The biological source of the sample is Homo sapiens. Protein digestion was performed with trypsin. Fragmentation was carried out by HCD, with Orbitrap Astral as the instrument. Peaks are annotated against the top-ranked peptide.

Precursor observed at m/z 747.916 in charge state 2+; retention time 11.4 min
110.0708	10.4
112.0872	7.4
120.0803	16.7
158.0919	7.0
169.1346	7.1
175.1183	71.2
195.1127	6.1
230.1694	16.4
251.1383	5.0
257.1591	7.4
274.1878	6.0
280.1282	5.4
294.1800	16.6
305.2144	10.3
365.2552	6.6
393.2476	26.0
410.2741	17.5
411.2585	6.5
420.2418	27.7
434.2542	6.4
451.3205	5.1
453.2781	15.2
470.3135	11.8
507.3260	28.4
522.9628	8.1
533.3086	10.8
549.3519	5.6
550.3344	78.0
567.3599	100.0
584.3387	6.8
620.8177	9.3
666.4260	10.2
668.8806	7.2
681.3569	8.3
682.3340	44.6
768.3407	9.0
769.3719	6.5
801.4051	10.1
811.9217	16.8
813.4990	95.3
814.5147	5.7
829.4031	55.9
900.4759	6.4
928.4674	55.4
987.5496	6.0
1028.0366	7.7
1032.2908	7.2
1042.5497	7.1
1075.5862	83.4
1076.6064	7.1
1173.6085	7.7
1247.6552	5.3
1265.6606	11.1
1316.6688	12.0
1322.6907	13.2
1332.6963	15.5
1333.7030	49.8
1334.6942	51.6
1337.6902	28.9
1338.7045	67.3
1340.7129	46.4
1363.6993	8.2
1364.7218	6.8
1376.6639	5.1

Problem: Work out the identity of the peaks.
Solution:
175.1183 y1
274.1878 y2
470.3135 y4
567.3599 y5
666.4260 y6
813.4990 y7
1075.5862 y9
420.2418 b1
682.3340 b3
829.4031 b4
928.4674 b5
158.0919 y1-NH3
257.1591 y2-NH3
453.2781 y4-NH3
550.3344 y5-NH3
801.4051 a4
900.4759 a5
195.1127 internal PP
294.1800 internal VPP
393.2476 internal VPPV
112.0872 R-NH3 immonium
120.0803 F immonium
305.2144 whole tag

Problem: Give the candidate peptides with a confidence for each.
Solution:
1. (tmtpro)-DFDFVPPVVR (prob. 99%)